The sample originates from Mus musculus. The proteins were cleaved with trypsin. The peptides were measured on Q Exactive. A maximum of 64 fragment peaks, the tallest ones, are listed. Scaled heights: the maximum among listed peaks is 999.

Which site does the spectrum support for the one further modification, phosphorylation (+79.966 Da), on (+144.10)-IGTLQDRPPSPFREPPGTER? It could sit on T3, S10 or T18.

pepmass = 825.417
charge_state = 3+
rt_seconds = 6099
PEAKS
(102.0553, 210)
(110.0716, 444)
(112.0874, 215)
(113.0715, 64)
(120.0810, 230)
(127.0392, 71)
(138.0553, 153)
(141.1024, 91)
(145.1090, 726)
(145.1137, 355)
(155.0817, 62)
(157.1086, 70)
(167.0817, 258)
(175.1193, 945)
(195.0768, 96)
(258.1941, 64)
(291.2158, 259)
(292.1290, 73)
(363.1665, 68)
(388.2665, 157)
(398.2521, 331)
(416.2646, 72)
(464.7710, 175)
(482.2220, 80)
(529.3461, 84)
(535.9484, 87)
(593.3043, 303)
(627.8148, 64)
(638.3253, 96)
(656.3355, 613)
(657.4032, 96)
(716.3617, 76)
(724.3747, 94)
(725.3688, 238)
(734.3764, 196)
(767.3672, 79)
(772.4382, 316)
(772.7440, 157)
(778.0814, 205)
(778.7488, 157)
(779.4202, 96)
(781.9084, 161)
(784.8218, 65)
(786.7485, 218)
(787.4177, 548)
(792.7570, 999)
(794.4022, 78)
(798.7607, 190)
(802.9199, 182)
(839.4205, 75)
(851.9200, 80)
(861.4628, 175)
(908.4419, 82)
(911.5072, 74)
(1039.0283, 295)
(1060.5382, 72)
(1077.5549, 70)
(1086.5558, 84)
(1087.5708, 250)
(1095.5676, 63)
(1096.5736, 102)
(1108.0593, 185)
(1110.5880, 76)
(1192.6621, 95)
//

The modification is assigned to S10: (+144.10)-IGTLQDRPPS(+79.97)PFREPPGTER. When tested against b7(2+) at 464.7710, b5 at 657.4032 and b6 at 772.4382, the placement at S10 holds and the placement at T3 does not. The modification must be on S10, not on T18, to fit y10(2+) at 593.3043 and y6 at 656.3355.

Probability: 99%
Fragment ions: 175.12 is y1, 656.34 is y6, 593.30 is y10(2+), 851.92 is y14(2+), 258.19 is b1, 416.26 is b3, 529.35 is b4, 657.40 is b5, 772.44 is b6, 464.77 is b7(2+), 157.11 is y1-H2O, 638.33 is y6-H2O, 767.37 is y7-H2O, 627.81 is y11-H3PO4(2+), 802.92 is y14-H3PO4(2+), 398.25 is b3-H2O, 911.51 is b7-NH3, 388.27 is a3, 792.76 is p-H3PO4(3+), 482.22 is int(PPGTE), 724.37 is int(PFREPP), 102.06 is imm. E, 112.09 is imm. R-NH3, 120.08 is imm. F, 145.11 is tag ion